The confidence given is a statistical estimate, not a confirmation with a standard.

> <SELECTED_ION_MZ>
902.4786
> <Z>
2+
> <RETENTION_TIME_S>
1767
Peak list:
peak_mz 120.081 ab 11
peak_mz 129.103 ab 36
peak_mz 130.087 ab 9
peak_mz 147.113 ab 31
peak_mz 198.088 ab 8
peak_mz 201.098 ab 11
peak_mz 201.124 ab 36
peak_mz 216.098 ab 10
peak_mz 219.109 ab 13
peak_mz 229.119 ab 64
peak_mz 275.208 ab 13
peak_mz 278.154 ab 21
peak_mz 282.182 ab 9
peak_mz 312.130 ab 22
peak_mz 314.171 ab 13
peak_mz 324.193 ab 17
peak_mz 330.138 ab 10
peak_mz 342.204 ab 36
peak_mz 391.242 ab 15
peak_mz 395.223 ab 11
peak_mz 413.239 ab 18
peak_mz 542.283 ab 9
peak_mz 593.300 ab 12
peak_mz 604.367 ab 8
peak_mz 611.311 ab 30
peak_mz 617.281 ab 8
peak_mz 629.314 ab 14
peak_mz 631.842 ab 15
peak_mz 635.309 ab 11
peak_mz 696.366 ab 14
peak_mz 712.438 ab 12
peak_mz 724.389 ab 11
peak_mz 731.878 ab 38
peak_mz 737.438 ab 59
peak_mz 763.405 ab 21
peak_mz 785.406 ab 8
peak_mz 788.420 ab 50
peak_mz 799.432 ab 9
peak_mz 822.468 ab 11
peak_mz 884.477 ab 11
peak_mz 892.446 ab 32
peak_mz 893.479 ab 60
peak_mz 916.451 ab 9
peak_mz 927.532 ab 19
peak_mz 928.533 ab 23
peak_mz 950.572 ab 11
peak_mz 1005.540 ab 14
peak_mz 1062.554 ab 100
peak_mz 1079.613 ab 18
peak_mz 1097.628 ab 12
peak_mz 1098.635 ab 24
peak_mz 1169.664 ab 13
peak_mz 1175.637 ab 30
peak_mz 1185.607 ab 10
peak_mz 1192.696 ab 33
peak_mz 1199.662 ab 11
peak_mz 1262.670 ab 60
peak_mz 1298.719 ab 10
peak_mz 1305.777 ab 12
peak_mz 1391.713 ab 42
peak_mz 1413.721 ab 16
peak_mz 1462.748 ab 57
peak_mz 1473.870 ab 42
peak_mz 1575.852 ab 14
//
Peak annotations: 1062.554 y9; 229.119 b2; 1262.670 y11; 893.479 p-H2O^2; 1462.748 y13; 788.420 y14^2; 1391.713 y12; 731.878 y13^2; 129.103 y1-H2O; 342.204 b3; 201.124 a2; 892.446 y7; 147.113 y1; 611.311 b6-H2O; 1175.637 y10; 278.154 y2; 763.405 y6; 413.239 b4; 324.193 b3-H2O; 1413.721 b13; 391.242 y3; 631.842 y11^2; 629.314 b6; 1005.540 y8; 1575.852 y14; 696.366 y12^2; 314.171 IAE internal; 724.389 b7-H2O; 635.309 y5; 542.283 b5; 130.087 y1-NH3
Putative peptide: EVIAESLGIEKEDLMK
Probability: 0.99
Modified residues: none; Calculated mass: 1802.9336 Da; Explained intensity: 65%; Backbone bonds with an ion: 13 of 15; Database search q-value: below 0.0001; Protein match: Anhydromevalonate phosphate decarboxylase (MMP1288, Q6LXR1); Residues: 53-68; Order taken from the database: E1-V2, E12-D13

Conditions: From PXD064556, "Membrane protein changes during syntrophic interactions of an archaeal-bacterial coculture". Species listed for the study: Nitratidesulfovibrio vulgaris str. Hildenborough and Methanococcus maripaludis S2. Sample details: treatment: monoculture; material: whole cells; medium: CCMA medium, anaerobic, 37 °C; time: stationary phase. Proteolysis: trypsin. Measured on Orbitrap Exploris 480 (HCD).